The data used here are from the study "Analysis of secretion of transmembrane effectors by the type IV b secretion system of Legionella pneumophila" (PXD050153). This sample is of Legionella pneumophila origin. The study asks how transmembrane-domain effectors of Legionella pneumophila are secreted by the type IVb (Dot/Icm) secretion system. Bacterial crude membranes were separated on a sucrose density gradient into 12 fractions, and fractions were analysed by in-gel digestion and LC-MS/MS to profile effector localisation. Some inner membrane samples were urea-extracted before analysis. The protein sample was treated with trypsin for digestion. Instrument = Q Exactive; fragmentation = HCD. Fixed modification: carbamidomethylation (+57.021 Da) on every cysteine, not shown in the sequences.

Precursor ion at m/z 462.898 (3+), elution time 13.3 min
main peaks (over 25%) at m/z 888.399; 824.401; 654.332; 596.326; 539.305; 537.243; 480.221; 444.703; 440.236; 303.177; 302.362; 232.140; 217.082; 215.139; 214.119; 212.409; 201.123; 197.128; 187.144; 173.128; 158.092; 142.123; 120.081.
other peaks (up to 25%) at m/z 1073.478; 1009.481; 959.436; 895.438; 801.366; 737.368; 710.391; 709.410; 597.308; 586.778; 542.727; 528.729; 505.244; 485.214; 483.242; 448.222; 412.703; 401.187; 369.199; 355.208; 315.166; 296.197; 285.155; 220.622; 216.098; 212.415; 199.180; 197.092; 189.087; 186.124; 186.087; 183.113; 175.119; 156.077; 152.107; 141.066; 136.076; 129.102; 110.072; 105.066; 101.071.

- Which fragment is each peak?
  175.119 is y1; 232.140 is y2; 303.177 is y3; 440.236 is y4; 220.622 is y4(2+); 539.305 is y5; 654.332 is y6; 801.366 is y7; 401.187 is y7(2+); 888.399 is y8; 444.703 is y8(2+); 959.436 is y9; 480.221 is y9(2+); 1073.478 is y10; 537.243 is y10(2+); 586.778 is y11(2+); 215.139 is b2; 158.092 is y1-17; 737.368 is y7-64; 824.401 is y8-64; 412.703 is y8-64(2+); 895.438 is y9-64; 448.222 is y9-64(2+); 1009.481 is y10-64; 505.244 is y10-64(2+); 528.729 is y10-17(2+); 197.128 is b2-18; 296.197 is b3-18; 187.144 is a2; 173.128 is internal-TV-28; 183.113 is internal-TV-18; 186.087 is internal-NA; 186.124 is internal-VN-28; 201.123 is internal-TV; 214.119 is internal-VN; 285.155 is internal-VNA; 315.166 is internal-TVN; 110.072 is H immonium

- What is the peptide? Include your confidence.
  1. ITVNASM[+15.9949]DVHAGR, probability 99%

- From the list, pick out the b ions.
  b2.